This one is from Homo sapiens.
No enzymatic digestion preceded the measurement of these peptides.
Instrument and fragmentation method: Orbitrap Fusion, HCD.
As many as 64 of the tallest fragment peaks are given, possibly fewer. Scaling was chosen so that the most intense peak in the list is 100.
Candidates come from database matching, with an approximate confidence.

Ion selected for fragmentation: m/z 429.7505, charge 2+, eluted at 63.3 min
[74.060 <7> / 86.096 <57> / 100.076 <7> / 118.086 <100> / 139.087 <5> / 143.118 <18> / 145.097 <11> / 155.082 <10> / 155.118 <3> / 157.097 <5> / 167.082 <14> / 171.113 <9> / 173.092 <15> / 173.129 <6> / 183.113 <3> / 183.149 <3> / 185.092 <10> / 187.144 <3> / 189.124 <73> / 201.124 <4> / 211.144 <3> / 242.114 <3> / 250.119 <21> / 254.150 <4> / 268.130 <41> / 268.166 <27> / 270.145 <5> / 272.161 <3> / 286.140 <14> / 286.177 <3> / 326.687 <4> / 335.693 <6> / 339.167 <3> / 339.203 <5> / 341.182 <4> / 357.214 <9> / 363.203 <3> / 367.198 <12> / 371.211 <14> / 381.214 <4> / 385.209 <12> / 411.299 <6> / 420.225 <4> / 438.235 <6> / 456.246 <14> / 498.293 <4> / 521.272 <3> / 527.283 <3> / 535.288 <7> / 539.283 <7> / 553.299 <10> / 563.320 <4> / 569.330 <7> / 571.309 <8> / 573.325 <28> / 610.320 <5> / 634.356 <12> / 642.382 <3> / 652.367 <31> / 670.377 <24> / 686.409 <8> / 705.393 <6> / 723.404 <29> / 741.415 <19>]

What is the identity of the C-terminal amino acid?
Valine, i.e. V.

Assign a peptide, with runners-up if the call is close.
ATLPSTVAV - confident, 99%

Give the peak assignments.
y1 at 118.086; y2 at 189.124; immonium L/I at 86.096; int PST-18 at 268.130; b7-18 at 652.367; b8-18 at 723.404; y6 at 573.325; b3-18 at 268.166; b7 at 670.377; b8 at 741.415; b2 at 173.092; int PSTVA at 456.246; int PST at 286.140; int PS-18 at 167.082; int PSTV at 385.209; a2 at 145.097; int PS at 185.092; b2-18 at 155.082; b6-18 at 553.299; y2-18 at 171.113; b6 at 571.309; y7 at 686.409; immonium T at 74.060; y1-18 at 100.076; int TV-28 at 173.129; int PS-28 at 157.097; int TV at 201.124; int TVA-18 at 254.150; a7 at 642.382; int TVA at 272.161; b3 at 286.177; int LP at 211.144; int LP-28 at 183.149; int TV-18 at 183.113

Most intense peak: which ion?
Peak at m/z 118.086, assigned y1: the last residue (V), charge 1+.